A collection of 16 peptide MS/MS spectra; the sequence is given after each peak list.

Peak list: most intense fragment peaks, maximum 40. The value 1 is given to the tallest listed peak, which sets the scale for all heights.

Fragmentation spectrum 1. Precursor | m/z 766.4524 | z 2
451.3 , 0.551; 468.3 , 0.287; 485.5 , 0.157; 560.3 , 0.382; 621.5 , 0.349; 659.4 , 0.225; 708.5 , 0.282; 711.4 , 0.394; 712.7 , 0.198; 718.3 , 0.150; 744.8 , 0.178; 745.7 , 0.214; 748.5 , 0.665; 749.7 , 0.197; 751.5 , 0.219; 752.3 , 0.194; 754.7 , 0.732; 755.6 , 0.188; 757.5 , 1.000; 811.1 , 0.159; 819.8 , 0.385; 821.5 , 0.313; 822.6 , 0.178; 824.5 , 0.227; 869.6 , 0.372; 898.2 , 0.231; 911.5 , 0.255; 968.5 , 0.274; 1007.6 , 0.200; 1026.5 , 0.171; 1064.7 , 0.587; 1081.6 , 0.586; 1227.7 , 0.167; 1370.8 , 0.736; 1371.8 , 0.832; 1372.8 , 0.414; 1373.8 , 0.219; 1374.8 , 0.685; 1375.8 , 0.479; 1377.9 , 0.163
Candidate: [+304.2071]-YGGELSGIK[+304.2071] (99%)
Modifications: a TMTpro tag on the N-terminus and a TMTpro tag on K9; Backbone bonds with an ion: 7 of 8; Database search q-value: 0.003; Taxon: Drosophila melanogaster
Annotation: 451.3 = y1, 621.5 = y3, 708.5 = y4, 821.5 = y5, 1007.6 = y7, 1064.7 = y8, 468.3 = b1, 711.4 = b4, 824.5 = b5, 911.5 = b6, 968.5 = b7, 1081.6 = b8, 757.5 = p-H2O(2+), 822.6 = y5 13C

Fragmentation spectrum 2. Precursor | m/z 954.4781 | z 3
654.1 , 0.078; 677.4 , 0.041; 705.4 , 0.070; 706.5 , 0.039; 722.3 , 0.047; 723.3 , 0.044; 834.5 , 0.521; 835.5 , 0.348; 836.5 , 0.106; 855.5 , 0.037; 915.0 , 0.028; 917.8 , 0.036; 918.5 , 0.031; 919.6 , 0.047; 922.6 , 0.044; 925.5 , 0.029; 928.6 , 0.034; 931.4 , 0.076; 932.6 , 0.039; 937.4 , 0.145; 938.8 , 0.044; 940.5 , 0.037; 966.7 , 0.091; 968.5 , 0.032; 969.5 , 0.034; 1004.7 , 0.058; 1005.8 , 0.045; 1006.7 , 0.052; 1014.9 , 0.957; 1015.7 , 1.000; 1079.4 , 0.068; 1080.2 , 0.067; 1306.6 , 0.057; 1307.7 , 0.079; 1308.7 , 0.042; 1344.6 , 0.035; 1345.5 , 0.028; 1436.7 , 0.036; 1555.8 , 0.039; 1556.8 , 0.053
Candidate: [+304.2071]-TEAVEPPPPGFEPLQLTDEDGYR (90%)
Modifications: a TMTpro tag on the N-terminus; Backbone bonds with an ion: 5 of 22; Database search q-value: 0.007; Taxon: Drosophila melanogaster
Annotation: 968.5 = y8, 1306.6 = y11, 654.1 = y11(2+), 1014.9 = y18(2+), 705.4 = b4, 834.5 = b5, 931.4 = b6, 1555.8 = b12, 706.5 = b4 13C, 835.5 = b5 13C, 932.6 = b6 13C

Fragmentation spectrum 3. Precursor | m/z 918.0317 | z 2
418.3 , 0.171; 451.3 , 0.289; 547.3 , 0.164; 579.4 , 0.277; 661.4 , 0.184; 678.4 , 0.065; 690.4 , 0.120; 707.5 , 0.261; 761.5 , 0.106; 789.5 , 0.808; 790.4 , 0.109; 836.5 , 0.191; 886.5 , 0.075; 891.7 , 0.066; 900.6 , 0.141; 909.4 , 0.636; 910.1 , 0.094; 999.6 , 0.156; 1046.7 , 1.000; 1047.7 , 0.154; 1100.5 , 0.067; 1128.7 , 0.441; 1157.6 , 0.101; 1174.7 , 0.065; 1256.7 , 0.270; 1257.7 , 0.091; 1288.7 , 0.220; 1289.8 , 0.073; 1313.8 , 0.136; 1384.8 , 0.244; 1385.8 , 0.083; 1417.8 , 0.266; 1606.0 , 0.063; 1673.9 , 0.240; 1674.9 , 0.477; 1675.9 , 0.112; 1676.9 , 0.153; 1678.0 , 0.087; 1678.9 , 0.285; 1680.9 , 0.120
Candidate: [+304.2071]-LENQPLEQGAK[+304.2071] (99%)
Modifications: a TMTpro tag on the N-terminus and a TMTpro tag on K11; Backbone bonds with an ion: 10 of 10; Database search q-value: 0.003
Annotation: 451.3 = y1, 579.4 = y3, 707.5 = y4, 836.5 = y5, 1046.7 = y7, 1174.7 = y8, 1288.7 = y9, 1417.8 = y10, 418.3 = b1, 547.3 = b2, 661.4 = b3, 789.5 = b4, 886.5 = b5, 999.6 = b6, 1128.7 = b7, 1256.7 = b8, 1313.8 = b9, 1384.8 = b10, 690.4 = y4-NH3, 1157.6 = y8-NH3, 761.5 = a4, 909.4 = p-H2O(2+), 790.4 = b4 13C, 1047.7 = y7 13C, 1257.7 = b8 13C, 1289.8 = y9 13C, 1385.8 = b10 13C

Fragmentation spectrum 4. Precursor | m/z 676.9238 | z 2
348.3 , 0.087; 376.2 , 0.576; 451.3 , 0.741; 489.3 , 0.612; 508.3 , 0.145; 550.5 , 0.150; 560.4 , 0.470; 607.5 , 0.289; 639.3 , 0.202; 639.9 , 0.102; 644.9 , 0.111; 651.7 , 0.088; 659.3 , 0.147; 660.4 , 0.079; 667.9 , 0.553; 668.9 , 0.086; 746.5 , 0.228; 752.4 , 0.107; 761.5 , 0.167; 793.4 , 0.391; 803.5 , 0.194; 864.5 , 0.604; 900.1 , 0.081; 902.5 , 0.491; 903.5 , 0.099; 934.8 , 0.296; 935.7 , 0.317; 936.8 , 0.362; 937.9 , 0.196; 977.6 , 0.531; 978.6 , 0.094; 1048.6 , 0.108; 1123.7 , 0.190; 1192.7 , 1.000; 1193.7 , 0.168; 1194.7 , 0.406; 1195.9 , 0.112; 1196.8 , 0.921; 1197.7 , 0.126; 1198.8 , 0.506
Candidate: [+304.2071]-AIADAGVK[+304.2071] (98%)
Modifications: a TMTpro tag on the N-terminus and a TMTpro tag on K8; Backbone bonds with an ion: 6 of 7; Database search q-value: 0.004; Taxon: Drosophila melanogaster
Annotation: 451.3 = y1, 550.5 = y2, 607.5 = y3, 793.4 = y5, 864.5 = y6, 977.6 = y7, 376.2 = b1, 489.3 = b2, 560.4 = b3, 746.5 = b5, 803.5 = b6, 902.5 = b7, 348.3 = a1, 667.9 = p-H2O(2+), 903.5 = b7 13C, 978.6 = y7 13C

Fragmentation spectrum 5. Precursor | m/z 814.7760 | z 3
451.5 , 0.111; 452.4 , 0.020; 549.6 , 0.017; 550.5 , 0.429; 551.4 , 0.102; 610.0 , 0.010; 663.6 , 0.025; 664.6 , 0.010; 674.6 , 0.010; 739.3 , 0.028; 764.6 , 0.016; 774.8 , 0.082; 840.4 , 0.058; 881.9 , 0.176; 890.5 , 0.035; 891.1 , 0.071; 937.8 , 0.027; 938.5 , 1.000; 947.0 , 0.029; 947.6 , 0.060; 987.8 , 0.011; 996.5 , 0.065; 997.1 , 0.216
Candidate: [+304.2071]-SNEAAQAEIEEAMTIVK[+304.2071] (90%)
Modifications: a TMTpro tag on the N-terminus and a TMTpro tag on K17; Backbone bonds with an ion: 6 of 16; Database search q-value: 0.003; Taxon: Drosophila melanogaster
Annotation: 451.5 = y1, 550.5 = y2, 663.6 = y3, 739.3 = b11(2+), 774.8 = b12(2+), 840.4 = b13(2+), 890.5 = b14(2+), 947.0 = b15(2+), 996.5 = b16(2+), 452.4 = y1 13C, 551.4 = y2 13C, 664.6 = y3 13C

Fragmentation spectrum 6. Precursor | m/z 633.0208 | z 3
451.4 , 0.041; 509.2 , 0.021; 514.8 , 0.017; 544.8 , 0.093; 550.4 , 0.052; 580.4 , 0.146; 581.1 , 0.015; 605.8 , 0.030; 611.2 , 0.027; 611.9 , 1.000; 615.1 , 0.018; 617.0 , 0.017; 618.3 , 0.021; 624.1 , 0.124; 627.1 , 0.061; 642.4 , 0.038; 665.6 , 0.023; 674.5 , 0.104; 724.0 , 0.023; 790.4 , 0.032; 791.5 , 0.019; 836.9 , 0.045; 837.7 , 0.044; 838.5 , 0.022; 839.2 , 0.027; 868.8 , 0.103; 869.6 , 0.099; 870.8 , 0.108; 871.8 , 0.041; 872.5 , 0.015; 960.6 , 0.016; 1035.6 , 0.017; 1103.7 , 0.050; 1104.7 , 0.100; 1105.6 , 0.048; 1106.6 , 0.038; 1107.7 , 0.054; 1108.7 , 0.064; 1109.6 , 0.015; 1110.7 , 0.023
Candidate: [+304.2071]-RHESTLGM[+15.9949]DVK[+304.2071] (90%)
Modifications: a TMTpro tag on the N-terminus, oxidation on M8 and a TMTpro tag on K11; Backbone bonds with an ion: 2 of 10; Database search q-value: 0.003
Annotation: 451.4 = y1, 550.4 = y2, 674.5 = b9(2+), 724.0 = b10(2+), 580.4 = b2-H2O

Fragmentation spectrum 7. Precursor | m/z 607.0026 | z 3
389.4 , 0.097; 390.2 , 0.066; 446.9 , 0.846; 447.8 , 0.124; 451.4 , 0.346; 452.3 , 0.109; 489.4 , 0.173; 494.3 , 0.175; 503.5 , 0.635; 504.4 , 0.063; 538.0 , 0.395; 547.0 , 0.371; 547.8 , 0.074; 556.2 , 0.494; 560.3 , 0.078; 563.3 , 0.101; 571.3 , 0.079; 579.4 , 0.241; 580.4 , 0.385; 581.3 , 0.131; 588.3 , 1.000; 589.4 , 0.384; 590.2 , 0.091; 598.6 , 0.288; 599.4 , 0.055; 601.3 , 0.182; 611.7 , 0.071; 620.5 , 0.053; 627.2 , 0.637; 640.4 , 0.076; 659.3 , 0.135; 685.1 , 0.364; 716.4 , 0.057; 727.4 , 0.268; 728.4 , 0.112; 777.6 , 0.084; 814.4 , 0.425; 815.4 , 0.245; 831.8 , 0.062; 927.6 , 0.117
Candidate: [+304.2071]-YTAHDISFEK[+304.2071] (99%)
Modifications: a TMTpro tag on the N-terminus and a TMTpro tag on K10; Backbone bonds with an ion: 7 of 9; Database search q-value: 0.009; Taxon: Drosophila melanogaster
Annotation: 451.4 = y1, 580.4 = y2, 727.4 = y3, 814.4 = y4, 927.6 = y5, 640.4 = b3, 389.4 = b4(2+), 446.9 = b5(2+), 503.5 = b6(2+), 547.0 = b7(2+), 620.5 = b8(2+), 685.1 = b9(2+), 563.3 = y2-NH3, 494.3 = b6-H2O(2+), 538.0 = b7-H2O(2+), 601.3 = p-H2O(3+), 452.3 = y1 13C, 581.3 = y2 13C, 728.4 = y3 13C, 815.4 = y4 13C

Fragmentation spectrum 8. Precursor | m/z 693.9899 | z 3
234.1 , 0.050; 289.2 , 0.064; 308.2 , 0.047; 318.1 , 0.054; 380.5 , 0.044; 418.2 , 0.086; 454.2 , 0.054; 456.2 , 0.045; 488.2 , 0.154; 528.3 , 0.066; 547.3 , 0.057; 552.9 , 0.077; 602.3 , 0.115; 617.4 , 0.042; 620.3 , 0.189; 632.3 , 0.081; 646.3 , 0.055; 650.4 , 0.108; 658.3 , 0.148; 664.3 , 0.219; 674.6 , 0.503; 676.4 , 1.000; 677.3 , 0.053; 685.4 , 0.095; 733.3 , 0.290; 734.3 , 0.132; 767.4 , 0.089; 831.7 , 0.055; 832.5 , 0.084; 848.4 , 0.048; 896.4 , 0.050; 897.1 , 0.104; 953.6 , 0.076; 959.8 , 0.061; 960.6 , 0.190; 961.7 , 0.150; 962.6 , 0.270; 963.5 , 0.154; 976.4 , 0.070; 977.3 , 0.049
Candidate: [+304.2071]-GREEQAEQDGEEEGGR (99%)
Modifications: a TMTpro tag on the N-terminus; Backbone bonds with an ion: 9 of 15; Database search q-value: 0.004
Annotation: 289.2 = y3, 418.2 = y4, 547.3 = y5, 676.4 = y6, 733.3 = y7, 848.4 = y8, 976.4 = y9, 488.2 = b6(2+), 552.9 = b7(2+), 674.6 = b9(2+), 767.4 = b11(2+), 896.4 = b13(2+), 953.6 = b15(2+), 658.3 = y6-H2O, 677.3 = y6 13C, 734.3 = y7 13C, 977.3 = y9 13C

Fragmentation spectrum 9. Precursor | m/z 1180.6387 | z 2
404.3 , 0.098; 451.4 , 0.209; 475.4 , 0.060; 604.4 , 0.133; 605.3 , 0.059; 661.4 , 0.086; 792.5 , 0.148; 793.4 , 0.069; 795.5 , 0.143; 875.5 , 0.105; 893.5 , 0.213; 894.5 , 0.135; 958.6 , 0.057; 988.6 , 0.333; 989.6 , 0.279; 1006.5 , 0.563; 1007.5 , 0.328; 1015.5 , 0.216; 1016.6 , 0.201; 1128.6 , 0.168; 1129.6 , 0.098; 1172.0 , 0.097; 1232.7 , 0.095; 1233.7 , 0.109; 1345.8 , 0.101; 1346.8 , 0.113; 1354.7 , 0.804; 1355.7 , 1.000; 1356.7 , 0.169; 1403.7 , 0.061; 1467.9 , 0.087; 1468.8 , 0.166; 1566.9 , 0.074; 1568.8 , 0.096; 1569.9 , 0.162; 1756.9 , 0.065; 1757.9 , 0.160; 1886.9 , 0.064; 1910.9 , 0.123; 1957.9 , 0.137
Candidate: [+304.2071]-VAEGMTLPELGYTQDK[+304.2071] (99%)
Modifications: a TMTpro tag on the N-terminus and a TMTpro tag on K16; Backbone bonds with an ion: 12 of 15; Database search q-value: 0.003; Taxon: Drosophila melanogaster
Annotation: 451.4 = y1, 795.5 = y4, 958.6 = y5, 1015.5 = y6, 1128.6 = y7, 1354.7 = y9, 1467.9 = y10, 1568.8 = y11, 1756.9 = y13, 404.3 = b1, 475.4 = b2, 604.4 = b3, 661.4 = b4, 792.5 = b5, 893.5 = b6, 1006.5 = b7, 1232.7 = b9, 1345.8 = b10, 875.5 = b6-H2O, 988.6 = b7-H2O, 1172.0 = p-H2O(2+), 605.3 = b3 13C, 793.4 = b5 13C, 894.5 = b6 13C, 1007.5 = b7 13C, 1129.6 = y7 13C

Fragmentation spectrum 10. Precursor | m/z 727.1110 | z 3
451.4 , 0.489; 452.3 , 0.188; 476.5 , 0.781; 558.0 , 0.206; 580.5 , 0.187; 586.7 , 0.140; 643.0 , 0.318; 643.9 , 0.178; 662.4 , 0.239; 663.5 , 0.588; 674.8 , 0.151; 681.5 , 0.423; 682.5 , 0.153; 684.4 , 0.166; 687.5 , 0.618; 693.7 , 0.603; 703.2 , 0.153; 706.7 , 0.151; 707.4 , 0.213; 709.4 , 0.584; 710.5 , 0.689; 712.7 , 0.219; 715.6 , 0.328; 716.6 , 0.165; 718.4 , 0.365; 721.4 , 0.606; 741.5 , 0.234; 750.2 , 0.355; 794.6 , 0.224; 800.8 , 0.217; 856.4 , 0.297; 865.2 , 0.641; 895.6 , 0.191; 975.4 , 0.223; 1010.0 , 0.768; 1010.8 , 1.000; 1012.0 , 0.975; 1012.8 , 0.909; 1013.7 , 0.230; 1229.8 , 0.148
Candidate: [+304.2071]-VK[+304.2071]DYGLTLTEK[+304.2071] (99%)
Modifications: a TMTpro tag on the N-terminus, a TMTpro tag on K2 and a TMTpro tag on K11; Backbone bonds with an ion: 8 of 10; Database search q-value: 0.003; Taxon: Drosophila melanogaster
Annotation: 451.4 = y1, 580.5 = y2, 681.5 = y3, 794.6 = y4, 895.6 = y5, 476.5 = b3(2+), 558.0 = b4(2+), 586.7 = b5(2+), 643.0 = b6(2+), 693.7 = b7(2+), 750.2 = b8(2+), 800.8 = b9(2+), 865.2 = b10(2+), 684.4 = b7-H2O(2+), 721.4 = p-H2O(3+), 452.3 = y1 13C, 682.5 = y3 13C

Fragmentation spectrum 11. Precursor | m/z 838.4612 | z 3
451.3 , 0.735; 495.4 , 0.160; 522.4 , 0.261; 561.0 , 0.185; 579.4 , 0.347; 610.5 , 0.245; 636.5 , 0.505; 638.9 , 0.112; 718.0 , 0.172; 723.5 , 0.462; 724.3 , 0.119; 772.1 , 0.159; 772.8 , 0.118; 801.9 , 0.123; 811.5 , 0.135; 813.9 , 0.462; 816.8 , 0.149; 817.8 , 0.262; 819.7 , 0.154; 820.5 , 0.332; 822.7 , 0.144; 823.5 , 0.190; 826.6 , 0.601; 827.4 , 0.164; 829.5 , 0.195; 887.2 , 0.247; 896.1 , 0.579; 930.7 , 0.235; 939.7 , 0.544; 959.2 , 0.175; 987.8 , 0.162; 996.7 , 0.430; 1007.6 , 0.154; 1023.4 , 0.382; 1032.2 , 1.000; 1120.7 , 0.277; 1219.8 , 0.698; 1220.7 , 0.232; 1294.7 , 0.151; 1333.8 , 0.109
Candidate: [+304.2071]-TIEGSGSALVNTNELSGGAK[+304.2071] (90%)
Modifications: a TMTpro tag on the N-terminus and a TMTpro tag on K20; Backbone bonds with an ion: 10 of 19; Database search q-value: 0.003; Taxon: Drosophila melanogaster
Annotation: 451.3 = y1, 522.4 = y2, 579.4 = y3, 636.5 = y4, 723.5 = y5, 1294.7 = y10, 1007.6 = b8, 1120.7 = b9, 561.0 = b9(2+), 1219.8 = b10, 610.5 = b10(2+), 1333.8 = b11, 718.0 = b12(2+), 896.1 = b15(2+), 939.7 = b16(2+), 996.7 = b18(2+), 1032.2 = b19(2+), 638.9 = y10-H2O(2+), 887.2 = b15-H2O(2+), 930.7 = b16-H2O(2+), 959.2 = b17-H2O(2+), 987.8 = b18-H2O(2+), 724.3 = y5 13C, 1220.7 = b10 13C

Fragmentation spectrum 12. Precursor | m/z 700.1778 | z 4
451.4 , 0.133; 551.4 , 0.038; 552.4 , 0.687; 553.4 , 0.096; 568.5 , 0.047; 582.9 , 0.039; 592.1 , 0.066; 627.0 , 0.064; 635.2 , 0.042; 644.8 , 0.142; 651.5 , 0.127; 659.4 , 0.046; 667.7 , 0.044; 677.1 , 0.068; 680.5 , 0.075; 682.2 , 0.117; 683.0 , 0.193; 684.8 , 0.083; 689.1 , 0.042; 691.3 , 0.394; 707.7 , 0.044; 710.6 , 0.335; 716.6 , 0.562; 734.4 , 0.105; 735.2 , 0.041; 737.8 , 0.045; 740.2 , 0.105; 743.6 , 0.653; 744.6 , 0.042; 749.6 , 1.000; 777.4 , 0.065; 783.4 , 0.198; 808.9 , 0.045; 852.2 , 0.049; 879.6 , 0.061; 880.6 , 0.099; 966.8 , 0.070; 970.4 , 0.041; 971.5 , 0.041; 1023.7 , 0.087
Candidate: [+304.2071]-K[+304.2071]K[+304.2071]PSYVSAGTNTVTK[+304.2071] (98%)
Modifications: a TMTpro tag on the N-terminus, a TMTpro tag on K1, a TMTpro tag on K2 and a TMTpro tag on K15; Backbone bonds with an ion: 7 of 14; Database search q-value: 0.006; Taxon: Drosophila melanogaster
Annotation: 451.4 = y1, 552.4 = y2, 651.5 = y3, 737.8 = b1, 852.2 = b7(2+), 966.8 = b10(2+), 1023.7 = b11(2+), 683.0 = b11(3+), 716.6 = b12(3+), 749.6 = b13(3+), 783.4 = b14(3+), 734.4 = y4-H2O, 553.4 = y2 13C

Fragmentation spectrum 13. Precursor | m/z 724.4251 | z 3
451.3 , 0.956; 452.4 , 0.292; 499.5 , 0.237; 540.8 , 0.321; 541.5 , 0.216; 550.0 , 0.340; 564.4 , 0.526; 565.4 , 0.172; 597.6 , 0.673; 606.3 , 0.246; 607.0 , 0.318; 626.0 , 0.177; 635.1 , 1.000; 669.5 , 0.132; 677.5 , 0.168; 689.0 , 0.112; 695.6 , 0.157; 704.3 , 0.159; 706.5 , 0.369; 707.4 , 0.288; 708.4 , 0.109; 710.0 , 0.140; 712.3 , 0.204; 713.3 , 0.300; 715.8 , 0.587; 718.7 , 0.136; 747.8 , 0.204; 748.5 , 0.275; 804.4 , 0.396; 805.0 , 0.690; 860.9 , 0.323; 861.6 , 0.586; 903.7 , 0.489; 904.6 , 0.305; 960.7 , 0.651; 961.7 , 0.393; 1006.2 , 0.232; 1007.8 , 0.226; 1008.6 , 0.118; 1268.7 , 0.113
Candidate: [+304.2071]-AVGHVNDTLGPELIK[+304.2071] (99%)
Modifications: a TMTpro tag on the N-terminus and a TMTpro tag on K15; Backbone bonds with an ion: 8 of 14; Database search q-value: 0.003; Taxon: Drosophila melanogaster
Annotation: 451.3 = y1, 564.4 = y2, 677.5 = y3, 903.7 = y5, 960.7 = y6, 669.5 = b4, 499.5 = b7(2+), 550.0 = b8(2+), 606.3 = b9(2+), 1268.7 = b10, 635.1 = b10(2+), 747.8 = b12(2+), 804.4 = b13(2+), 860.9 = b14(2+), 597.6 = b9-H2O(2+), 626.0 = b10-H2O(2+), 718.7 = p-H2O(3+), 452.4 = y1 13C, 565.4 = y2 13C, 904.6 = y5 13C, 961.7 = y6 13C

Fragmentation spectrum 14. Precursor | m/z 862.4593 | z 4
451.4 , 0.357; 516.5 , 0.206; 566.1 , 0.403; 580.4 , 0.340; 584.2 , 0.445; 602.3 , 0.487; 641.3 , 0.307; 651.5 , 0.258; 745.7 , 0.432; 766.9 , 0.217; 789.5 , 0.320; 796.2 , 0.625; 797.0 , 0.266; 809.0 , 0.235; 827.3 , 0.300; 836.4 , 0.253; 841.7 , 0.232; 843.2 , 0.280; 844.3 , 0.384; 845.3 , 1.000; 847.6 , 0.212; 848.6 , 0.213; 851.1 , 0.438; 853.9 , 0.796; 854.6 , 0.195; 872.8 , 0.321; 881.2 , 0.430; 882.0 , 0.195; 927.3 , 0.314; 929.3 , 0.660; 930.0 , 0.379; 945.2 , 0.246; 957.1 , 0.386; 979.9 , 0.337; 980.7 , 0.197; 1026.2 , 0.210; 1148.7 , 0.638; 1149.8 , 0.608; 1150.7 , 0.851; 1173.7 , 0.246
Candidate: [+304.2071]-TIGEEQSVPALEGAGLTPQDAVAQEAEK[+304.2071] (90%)
Modifications: a TMTpro tag on the N-terminus and a TMTpro tag on K28; Backbone bonds with an ion: 9 of 27; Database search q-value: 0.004; Taxon: Drosophila melanogaster
Annotation: 451.4 = y1, 580.4 = y2, 651.5 = y3, 745.7 = y11(2+), 796.2 = y12(2+), 881.2 = y14(2+), 945.2 = y16(2+), 1148.7 = b8, 844.3 = b14(2+), 872.8 = b15(2+), 929.3 = b16(2+), 979.9 = b17(2+)

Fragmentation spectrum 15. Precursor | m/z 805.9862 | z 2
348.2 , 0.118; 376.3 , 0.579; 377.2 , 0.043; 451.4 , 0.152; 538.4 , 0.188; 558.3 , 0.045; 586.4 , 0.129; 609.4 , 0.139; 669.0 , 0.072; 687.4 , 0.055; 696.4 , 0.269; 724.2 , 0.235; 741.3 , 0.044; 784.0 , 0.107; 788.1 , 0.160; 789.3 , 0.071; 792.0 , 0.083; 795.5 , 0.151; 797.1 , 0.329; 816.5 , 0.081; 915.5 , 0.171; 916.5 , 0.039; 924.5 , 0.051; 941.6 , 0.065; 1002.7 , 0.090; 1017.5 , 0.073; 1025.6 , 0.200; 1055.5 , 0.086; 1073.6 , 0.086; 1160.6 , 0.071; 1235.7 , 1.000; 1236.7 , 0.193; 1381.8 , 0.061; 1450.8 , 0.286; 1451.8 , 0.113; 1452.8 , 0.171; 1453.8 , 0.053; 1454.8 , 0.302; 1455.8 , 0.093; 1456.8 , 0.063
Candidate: [+304.2071]-APITEVSASK[+304.2071] (99%)
Modifications: a TMTpro tag on the N-terminus and a TMTpro tag on K10; Backbone bonds with an ion: 8 of 9; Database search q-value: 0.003; Taxon: Drosophila melanogaster
Annotation: 451.4 = y1, 538.4 = y2, 609.4 = y3, 696.4 = y4, 795.5 = y5, 924.5 = y6, 1025.6 = y7, 1235.7 = y9, 376.3 = b1, 586.4 = b3, 687.4 = b4, 816.5 = b5, 915.5 = b6, 1002.7 = b7, 1073.6 = b8, 1160.6 = b9, 1055.5 = b8-H2O, 348.2 = a1, 558.3 = a3, 797.1 = p-H2O(2+), 377.2 = b1 13C, 916.5 = b6 13C, 1236.7 = y9 13C

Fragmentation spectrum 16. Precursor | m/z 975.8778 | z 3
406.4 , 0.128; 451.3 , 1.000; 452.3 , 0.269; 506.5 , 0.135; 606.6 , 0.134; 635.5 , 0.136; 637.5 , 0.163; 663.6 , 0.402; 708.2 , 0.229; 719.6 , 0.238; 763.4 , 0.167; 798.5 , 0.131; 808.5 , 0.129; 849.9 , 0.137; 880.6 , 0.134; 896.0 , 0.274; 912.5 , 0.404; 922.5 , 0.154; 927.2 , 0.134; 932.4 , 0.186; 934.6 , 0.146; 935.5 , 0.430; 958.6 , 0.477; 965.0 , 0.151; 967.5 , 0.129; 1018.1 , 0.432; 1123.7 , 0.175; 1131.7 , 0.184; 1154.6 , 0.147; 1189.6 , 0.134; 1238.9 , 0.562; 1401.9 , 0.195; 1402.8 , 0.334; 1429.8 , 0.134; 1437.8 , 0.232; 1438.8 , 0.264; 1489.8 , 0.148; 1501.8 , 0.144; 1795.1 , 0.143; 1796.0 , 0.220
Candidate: [+304.2071]-LDSASAYAGAIISPYYDSLLVK[+304.2071] (90%)
Modifications: a TMTpro tag on the N-terminus and a TMTpro tag on K22; Backbone bonds with an ion: 6 of 21; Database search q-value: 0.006; Taxon: Drosophila melanogaster
Annotation: 451.3 = y1, 663.6 = y3, 1401.9 = y9, 922.5 = y14(2+), 606.6 = b10(2+), 1437.8 = b12, 719.6 = b12(2+), 763.4 = b13(2+), 452.3 = y1 13C

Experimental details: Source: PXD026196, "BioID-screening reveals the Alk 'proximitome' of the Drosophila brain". Sample: Drosophila melanogaster. Recorded for this sample: material: larval brain; extract: streptavidin pull-down of biotinylated proteins. The protein sample was treated with trypsin for digestion. Recorded with CID fragmentation (instrument: Orbitrap Fusion Lumos). Low-resolution MS/MS; allow 0.5 m/z on fragment masses.